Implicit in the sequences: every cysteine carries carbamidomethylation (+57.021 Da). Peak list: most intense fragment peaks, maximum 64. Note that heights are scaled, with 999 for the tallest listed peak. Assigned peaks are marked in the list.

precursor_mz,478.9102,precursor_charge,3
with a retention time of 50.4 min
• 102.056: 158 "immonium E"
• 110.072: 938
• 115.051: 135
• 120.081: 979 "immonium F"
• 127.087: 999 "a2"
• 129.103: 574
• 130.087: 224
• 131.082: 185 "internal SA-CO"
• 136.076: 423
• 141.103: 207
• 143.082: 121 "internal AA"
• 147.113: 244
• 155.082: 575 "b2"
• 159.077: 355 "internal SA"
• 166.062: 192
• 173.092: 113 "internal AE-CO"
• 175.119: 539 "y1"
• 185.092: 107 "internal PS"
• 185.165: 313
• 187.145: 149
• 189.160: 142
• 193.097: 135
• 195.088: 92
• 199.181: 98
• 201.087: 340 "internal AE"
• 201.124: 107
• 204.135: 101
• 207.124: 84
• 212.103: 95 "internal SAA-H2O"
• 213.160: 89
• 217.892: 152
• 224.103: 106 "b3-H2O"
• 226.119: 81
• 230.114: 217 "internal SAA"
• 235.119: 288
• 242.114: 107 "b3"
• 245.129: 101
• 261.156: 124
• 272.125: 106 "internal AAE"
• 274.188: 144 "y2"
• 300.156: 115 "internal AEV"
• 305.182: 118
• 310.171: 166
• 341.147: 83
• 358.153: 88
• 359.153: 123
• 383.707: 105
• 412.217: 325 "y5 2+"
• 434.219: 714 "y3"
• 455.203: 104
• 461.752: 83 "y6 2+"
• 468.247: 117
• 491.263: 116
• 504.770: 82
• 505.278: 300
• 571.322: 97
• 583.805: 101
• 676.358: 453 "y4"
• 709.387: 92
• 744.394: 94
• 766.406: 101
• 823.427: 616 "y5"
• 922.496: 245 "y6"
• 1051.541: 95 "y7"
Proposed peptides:
* GPSAAEVFK(gg)CVR: 99%
Elemental formula: C61H99N19O19S
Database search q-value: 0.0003
Neutral mass: 1433.709 Da
Residues the ladder does not order: G1-P2

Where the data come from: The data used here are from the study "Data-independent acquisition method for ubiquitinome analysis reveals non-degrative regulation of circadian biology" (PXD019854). The biological material was derived from Homo sapiens. Sample details: strain: U2OS; material: cells; treatment: MG132 (proteasome inhibitor); dose: 10 µM; time: 4 h; medium: DMEM with 10% fetal bovine serum; extract: diGly (K-ε-GG) antibody enrichment; fraction: pool P2. The proteins were cleaved with trypsin. Instrument: Q Exactive, HCD.